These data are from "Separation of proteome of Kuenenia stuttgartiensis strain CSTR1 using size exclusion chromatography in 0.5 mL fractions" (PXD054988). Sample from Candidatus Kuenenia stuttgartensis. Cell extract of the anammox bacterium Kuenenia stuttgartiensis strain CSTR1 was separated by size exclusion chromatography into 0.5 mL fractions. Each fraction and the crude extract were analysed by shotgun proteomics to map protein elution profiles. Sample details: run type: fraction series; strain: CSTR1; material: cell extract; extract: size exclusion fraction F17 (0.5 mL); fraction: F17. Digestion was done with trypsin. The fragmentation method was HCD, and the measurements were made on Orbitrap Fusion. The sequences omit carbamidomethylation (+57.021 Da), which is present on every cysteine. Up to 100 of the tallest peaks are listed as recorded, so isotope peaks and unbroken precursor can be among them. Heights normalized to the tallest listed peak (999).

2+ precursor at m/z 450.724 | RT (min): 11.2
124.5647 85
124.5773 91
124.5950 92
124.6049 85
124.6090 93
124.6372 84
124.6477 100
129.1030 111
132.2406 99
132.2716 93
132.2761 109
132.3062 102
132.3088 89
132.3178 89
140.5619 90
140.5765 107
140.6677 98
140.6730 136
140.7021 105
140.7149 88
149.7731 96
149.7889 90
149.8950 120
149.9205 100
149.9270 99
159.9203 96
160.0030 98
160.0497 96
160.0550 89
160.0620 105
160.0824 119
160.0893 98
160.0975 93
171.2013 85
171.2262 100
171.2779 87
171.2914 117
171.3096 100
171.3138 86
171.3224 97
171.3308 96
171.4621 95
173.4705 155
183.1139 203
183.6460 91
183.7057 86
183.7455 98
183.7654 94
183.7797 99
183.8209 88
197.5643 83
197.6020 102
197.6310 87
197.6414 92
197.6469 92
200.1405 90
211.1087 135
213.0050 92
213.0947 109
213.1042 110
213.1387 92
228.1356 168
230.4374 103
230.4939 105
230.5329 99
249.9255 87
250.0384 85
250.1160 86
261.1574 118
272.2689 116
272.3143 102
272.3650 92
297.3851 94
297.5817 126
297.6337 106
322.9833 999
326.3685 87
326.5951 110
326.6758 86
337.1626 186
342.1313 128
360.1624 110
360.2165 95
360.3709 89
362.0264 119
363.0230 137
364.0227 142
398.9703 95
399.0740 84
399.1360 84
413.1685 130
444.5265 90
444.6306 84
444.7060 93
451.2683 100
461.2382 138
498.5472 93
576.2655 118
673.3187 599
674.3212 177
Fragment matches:
m/z 129.10: y1-H2O
m/z 200.14: a2
m/z 211.11: b2-NH3
m/z 228.14: b2
m/z 261.16: y2
m/z 337.16: y6²⁺
m/z 461.24: y4
m/z 576.27: y5
m/z 673.32: y6
m/z 674.32: y6 isotope
Suggested sequence: INPDEANK [moderate, 65%]
Measured neutral mass: 899.433 Da